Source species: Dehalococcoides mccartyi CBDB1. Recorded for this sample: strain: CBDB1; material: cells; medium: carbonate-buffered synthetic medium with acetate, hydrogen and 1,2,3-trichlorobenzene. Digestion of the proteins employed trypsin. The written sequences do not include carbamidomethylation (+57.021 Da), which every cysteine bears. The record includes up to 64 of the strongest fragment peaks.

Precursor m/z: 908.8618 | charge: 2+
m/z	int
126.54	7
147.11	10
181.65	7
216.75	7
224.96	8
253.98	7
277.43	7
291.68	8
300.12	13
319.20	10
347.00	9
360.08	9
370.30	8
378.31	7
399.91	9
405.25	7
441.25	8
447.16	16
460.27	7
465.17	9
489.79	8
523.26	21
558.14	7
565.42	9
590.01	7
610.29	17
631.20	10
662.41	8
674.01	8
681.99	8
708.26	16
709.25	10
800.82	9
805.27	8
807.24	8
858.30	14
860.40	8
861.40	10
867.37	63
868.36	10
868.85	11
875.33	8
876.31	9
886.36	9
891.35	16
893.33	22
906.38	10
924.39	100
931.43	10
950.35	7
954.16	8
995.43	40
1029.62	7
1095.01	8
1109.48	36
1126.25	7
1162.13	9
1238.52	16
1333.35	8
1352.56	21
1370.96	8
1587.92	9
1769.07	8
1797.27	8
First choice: DTTM[+15.9949]NENAGPCSGM[+15.9949]TAK
Conf.: confident
Other candidates: -
Molecular formula: C68H113N21O31S3; Monoisotopic mass: 1815.7073 Da; Precursor error: +0.9 ppm; Measured neutral mass: 1815.709 Da; Residues whose order the peaks leave open: D1-T2, T3-M4, P10-C11, G13-M14, T15-A16
Marked peaks: 147.11 = y1, 300.12 = b3-H2O, 319.20 = y3, 447.16 = b4-H2O, 465.17 = b4, 523.26 = y5, 610.29 = y6, 708.26 = b6, 800.82 = y15 2+, 805.27 = b7-NH3, 860.40 = y9-CH4SO, 867.37 = y8, 875.33 = b8-H2O, 876.31 = b8-NH3, 886.36 = b9-CH4SO, 893.33 = b8, 906.38 = y9-H2O, 924.39 = y9, 931.43 = y10-CH4SO, 950.35 = b9, 995.43 = y10, 1109.48 = y11, 1238.52 = y12, 1352.56 = y13